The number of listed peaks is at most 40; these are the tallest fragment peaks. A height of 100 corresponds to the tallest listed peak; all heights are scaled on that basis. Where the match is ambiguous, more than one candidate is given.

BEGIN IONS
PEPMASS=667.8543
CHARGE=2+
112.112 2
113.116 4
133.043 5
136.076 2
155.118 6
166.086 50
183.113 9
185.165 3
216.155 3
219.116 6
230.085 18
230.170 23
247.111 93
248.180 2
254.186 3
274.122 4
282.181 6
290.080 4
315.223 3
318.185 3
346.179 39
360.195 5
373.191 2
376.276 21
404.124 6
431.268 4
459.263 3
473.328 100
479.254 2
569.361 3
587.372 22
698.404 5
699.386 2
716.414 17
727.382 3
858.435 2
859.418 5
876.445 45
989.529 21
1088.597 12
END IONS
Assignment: VM[Oxidation]VIC[Carbamidomethyl]ENPK[TMT6plex]
ID confidence: 0.99
Modifications: oxidation on M2, carbamidomethylation on C5 and a TMT 6/10/11-plex tag on K9
Formula: C54[13C]4H100N13[15N]O17S2
Calculated monoisotopic mass: 1333.6937 Da
Mass error: +0.3 ppm
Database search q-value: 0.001
Measured neutral mass: 1333.694 Da
Residues whose order the peaks leave open: V1-M2
Fragment matches:
473.328: y_2
247.111: b_2
876.445: y_5
346.179: b_3
230.170: whole tag
587.372: y_3
989.529: y_6
376.276: y_1
716.414: y_4
1088.597: y_7
183.113: b_2-CH4SO
219.116: a_2
282.181: b_3-CH4SO
404.124: internal C[Carbamidomethyl]EN
360.195: internal M[Oxidation]VI
859.418: y_5-NH3
133.043: imm(C(cam))
698.404: y_4-H2O
290.080: internal C[Carbamidomethyl]E
431.268: a_4
274.122: internal IC[Carbamidomethyl]
318.185: a_3
459.263: b_4
569.361: y_3-H2O
858.435: y_5-H2O
373.191: internal VIC[Carbamidomethyl]
699.386: y_4-NH3

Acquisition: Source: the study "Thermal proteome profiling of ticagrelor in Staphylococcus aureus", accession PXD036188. Organism: Staphylococcus aureus. Recorded for this sample: tmt mix: ticagrelor doses and temperatures (2D thermal proteome profiling). Proteins were digested with trypsin. The mass spectrometer used for acquisition was Q Exactive.